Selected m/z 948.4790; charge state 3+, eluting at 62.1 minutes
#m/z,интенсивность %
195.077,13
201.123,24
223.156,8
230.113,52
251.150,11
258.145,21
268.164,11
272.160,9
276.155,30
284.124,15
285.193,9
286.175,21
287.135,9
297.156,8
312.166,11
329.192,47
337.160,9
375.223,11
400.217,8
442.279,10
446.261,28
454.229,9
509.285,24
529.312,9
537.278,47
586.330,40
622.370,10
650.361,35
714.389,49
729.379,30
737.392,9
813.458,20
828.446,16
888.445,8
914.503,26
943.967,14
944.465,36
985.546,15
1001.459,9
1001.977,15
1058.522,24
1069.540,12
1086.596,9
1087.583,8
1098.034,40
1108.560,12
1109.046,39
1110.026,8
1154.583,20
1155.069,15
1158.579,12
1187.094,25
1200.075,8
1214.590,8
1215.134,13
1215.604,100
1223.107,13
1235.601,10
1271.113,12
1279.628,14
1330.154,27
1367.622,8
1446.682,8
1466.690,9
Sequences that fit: unidentified
Measured neutral mass: 2842.415 Da

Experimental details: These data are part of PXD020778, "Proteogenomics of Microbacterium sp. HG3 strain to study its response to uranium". Source organism: Microbacterium sp. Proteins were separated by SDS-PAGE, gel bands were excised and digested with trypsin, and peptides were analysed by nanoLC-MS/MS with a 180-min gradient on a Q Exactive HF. Experimental condition: strain: HG3. The peptides result from digestion with trypsin. Spectrometer: Q Exactive HF.